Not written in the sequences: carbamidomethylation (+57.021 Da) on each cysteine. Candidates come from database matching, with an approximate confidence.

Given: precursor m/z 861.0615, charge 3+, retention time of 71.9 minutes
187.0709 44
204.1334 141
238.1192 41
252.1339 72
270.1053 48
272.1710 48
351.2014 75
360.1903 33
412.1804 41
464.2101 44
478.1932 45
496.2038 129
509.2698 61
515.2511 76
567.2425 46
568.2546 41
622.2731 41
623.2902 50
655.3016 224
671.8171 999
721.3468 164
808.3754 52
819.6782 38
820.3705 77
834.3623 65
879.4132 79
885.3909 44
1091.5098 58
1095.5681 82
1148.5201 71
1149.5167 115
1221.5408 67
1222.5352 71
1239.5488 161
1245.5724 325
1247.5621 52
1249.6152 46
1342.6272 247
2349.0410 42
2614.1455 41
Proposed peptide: PGTSTAGTPDGPEAPPGPDASPDASFGK
Certainty: fairly confident, 90%
Modifications: none
Elemental formula: C110H165N29O43
Theoretical neutral mass: 2580.1616 Da
Precursor error: +0.4 ppm
Backbone bonds with an ion: 13 of 27
Protein: Membrane-associated phosphatidylinositol transfer protein 1 (Pitpnm1, O35954)
Protein positions: 280-307
Measured neutral mass: 2580.163 Da
Order not fixed by the main ion series: P1-A6, G7-D10, P12-A14, P18-D19, P22-D23, A24-S25, G27-K28
Annotation: 204.1334 is y_2, 351.2014 is y_3, 509.2698 is y_5, 721.3468 is y_7, 808.3754 is y_8, 879.4132 is y_9, 1091.5098 is y_11, 1148.5201 is y_12, 1245.5724 is y_13, 623.2902 is y_13^2, 1342.6272 is y_14, 671.8171 is y_14^2, 820.3705 is y_17^2, 515.2511 is b_6, 885.3909 is b_10, 1239.5488 is b_14, 238.1192 is b_3-18, 655.3016 is b_8-18, 1221.5408 is b_14-18, 187.0709 is internal-DA, 252.1339 is internal-PPG, 270.1053 is internal-PDG, 464.2101 is internal-PPGPD, 496.2038 is internal-PDGPE, 567.2425 is internal-PDGPEA, 1222.5352 is b_14-18 isotope

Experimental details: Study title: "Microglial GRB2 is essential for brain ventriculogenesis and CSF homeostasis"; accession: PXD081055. The origin of the sample is Mus musculus. The study asks how loss of the adaptor protein GRB2 in microglia affects brain development and cerebrospinal fluid homeostasis. Whole brains from control (Grb2 fl/fl) mice and hydrocephalic mice with microglia-specific Grb2 deletion (Cx3cr1-Cre Grb2 fl/fl) were compared by label-free proteomics. The sample: material: whole brain; genotype: microglia-specific Grb2 knockout (Cx3cr1-Cre Grb2 fl/fl); health: hydrocephalus. Peptides were produced with trypsin as the protease. Precursors were fragmented using HCD; instrument: Q Exactive Plus.